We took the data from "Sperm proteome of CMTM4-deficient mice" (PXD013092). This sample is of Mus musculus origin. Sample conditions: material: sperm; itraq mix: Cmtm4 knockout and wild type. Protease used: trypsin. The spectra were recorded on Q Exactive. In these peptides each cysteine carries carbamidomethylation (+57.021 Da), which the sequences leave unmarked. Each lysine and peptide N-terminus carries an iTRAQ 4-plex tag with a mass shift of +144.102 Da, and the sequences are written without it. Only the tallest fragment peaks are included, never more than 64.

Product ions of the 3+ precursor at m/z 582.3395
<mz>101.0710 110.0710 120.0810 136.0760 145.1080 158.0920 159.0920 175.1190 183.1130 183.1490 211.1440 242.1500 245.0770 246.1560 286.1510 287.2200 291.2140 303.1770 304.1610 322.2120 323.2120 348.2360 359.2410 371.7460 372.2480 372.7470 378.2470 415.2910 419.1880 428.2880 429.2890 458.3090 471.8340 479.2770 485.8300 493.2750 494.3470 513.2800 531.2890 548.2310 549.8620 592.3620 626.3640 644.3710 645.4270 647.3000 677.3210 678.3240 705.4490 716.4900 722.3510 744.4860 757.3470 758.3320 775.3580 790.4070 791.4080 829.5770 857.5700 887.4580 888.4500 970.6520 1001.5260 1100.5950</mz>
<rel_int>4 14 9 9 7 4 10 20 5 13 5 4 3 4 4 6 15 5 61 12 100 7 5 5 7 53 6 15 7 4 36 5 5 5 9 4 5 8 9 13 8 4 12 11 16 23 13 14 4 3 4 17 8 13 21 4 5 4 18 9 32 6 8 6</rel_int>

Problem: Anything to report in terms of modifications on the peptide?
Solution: Nope.

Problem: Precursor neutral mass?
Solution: 1743.997 Da, from (m/z − 1.00728) × 3.

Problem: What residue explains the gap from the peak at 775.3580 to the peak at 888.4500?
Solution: The step is 113.0920; leucine or isoleucine (L/I) has residue mass 113.0841 and matches it.

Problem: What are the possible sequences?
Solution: LKDVLLQVEDER, confident, 99%

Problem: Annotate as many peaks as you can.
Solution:
  101.07 imm Q
  145.11 cleaved tag
  158.09 y1-NH3
  175.12 y1
  242.15 internal LQ
  245.08 internal ED
  286.15 y2-H2O
  304.16 y2
  323.21 b3²⁺
  372.75 b4²⁺
  419.19 y3
  429.29 b5²⁺
  485.83 b6²⁺
  548.23 y4
  549.86 b7²⁺
  647.30 y5
  716.49 a4
  744.49 b4
  757.35 y6-H2O
  758.33 y6-NH3
  775.36 y6
  829.58 a5
  857.57 b5
  888.45 y7
  970.65 b6
  1001.53 y8
  1100.60 y9

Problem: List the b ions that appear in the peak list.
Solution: b3, b4, b5, b6 and b7.

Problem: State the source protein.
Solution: Myosin-9 (Myh9, Q8VDD5), residues 1844 to 1855.

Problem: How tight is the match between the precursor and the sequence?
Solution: The deviation from the calculated m/z of 582.3398 is -0.4 ppm.